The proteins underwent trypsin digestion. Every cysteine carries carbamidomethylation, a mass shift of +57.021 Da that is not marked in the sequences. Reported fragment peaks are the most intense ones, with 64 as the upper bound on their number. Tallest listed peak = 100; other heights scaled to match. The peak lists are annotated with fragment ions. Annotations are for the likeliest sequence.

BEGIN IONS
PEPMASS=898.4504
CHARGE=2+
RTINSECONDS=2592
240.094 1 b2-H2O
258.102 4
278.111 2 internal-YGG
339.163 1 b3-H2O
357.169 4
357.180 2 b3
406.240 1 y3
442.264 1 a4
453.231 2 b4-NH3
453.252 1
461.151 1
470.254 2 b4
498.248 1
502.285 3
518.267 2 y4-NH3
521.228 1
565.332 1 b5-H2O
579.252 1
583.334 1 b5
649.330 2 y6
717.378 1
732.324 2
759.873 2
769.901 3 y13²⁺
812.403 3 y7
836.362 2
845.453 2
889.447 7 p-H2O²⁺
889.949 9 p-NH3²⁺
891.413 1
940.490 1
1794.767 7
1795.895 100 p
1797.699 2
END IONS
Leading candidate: EQVIINTWYGGEMKK - 99%
PTMs: none; Formula: C81H126N20O24S; Monoisotopic mass: 1794.8975 Da; Precursor mass error: -6.2 ppm; Share of listed intensity explained: 79%; Bonds covered: 7 of 14; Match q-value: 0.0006; Measured neutral mass: 1794.886 Da; Order not fixed by the main ion series: E1-Q2, N6-W8, G10-E12, M13-K15